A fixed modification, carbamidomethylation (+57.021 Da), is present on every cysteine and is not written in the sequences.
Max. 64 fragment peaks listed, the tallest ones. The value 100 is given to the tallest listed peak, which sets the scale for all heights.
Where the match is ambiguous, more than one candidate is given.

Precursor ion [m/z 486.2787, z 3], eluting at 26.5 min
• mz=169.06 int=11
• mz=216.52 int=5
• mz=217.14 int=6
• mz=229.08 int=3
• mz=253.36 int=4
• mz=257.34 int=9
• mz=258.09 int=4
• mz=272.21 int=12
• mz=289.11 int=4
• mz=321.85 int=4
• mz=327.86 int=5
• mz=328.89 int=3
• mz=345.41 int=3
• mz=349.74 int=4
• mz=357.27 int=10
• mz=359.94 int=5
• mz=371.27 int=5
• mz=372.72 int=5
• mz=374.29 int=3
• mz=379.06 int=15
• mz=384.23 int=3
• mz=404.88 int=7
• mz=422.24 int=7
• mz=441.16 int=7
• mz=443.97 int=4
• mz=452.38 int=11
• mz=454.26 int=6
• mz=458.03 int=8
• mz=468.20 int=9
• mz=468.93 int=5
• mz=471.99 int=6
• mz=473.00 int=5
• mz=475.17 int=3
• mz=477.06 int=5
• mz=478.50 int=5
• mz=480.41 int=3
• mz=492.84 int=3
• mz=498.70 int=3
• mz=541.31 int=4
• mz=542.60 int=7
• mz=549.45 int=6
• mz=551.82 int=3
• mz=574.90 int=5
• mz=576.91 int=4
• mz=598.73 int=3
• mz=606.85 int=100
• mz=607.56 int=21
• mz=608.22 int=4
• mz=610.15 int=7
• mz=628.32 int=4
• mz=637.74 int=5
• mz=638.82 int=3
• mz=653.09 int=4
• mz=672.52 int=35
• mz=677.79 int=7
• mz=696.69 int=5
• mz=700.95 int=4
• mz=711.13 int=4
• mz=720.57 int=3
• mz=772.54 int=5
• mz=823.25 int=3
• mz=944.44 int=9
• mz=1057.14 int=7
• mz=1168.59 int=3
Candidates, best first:
  LMDLVEKDIKPR: 99%
Mods: none
Chemical formula: C64H113N17O19S
Theoretical neutral mass: 1455.8119 Da
Mass error: +1.6 ppm
Intensity explained: 41%
Bond coverage: 8 of 11
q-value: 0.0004
Taxon: Trichococcus patagoniensis
Ions assigned:
• mz=169.06 int=11 (?)
• mz=216.52 int=5 (?)
• mz=217.14 int=6 (a2)
• mz=229.08 int=3 (?)
• mz=253.36 int=4 (?)
• mz=257.34 int=9 (y4 2+)
• mz=258.09 int=4 (?)
• mz=272.21 int=12 (y2)
• mz=289.11 int=4 (?)
• mz=321.85 int=4 (?)
• mz=327.86 int=5 (?)
• mz=328.89 int=3 (?)
• mz=345.41 int=3 (?)
• mz=349.74 int=4 (?)
• mz=357.27 int=10 (?)
• mz=359.94 int=5 (?)
• mz=371.27 int=5 (?)
• mz=372.72 int=5 (?)
• mz=374.29 int=3 (?)
• mz=379.06 int=15 (y6 2+)
• mz=384.23 int=3 (?)
• mz=404.88 int=7 (?)
• mz=422.24 int=7 (?)
• mz=441.16 int=7 (?)
• mz=443.97 int=4 (?)
• mz=452.38 int=11 (?)
• mz=454.26 int=6 (?)
• mz=458.03 int=8 (?)
• mz=468.20 int=9 (?)
• mz=468.93 int=5 (?)
• mz=471.99 int=6 (?)
• mz=473.00 int=5 (?)
• mz=475.17 int=3 (?)
• mz=477.06 int=5 (?)
• mz=478.50 int=5 (?)
• mz=480.41 int=3 (?)
• mz=492.84 int=3 (y8 2+)
• mz=498.70 int=3 (?)
• mz=541.31 int=4 (?)
• mz=542.60 int=7 (?)
• mz=549.45 int=6 (y9 2+)
• mz=551.82 int=3 (?)
• mz=574.90 int=5 (?)
• mz=576.91 int=4 (?)
• mz=598.73 int=3 (?)
• mz=606.85 int=100 (y10 2+)
• mz=607.56 int=21 (?)
• mz=608.22 int=4 (?)
• mz=610.15 int=7 (?)
• mz=628.32 int=4 (y5)
• mz=637.74 int=5 (?)
• mz=638.82 int=3 (?)
• mz=653.09 int=4 (?)
• mz=672.52 int=35 (y11 2+)
• mz=677.79 int=7 (?)
• mz=696.69 int=5 (?)
• mz=700.95 int=4 (?)
• mz=711.13 int=4 (?)
• mz=720.57 int=3 (?)
• mz=772.54 int=5 (?)
• mz=823.25 int=3 (?)
• mz=944.44 int=9 (b8)
• mz=1057.14 int=7 (?)
• mz=1168.59 int=3 (?)

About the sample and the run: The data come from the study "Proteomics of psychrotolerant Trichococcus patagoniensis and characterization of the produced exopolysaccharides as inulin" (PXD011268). This sample is of Trichococcus patagoniensis origin. Proteins were digested with trypsin. Recorded with CID fragmentation (instrument: LTQ Orbitrap). MS2 resolution: low (0.5 m/z tolerance).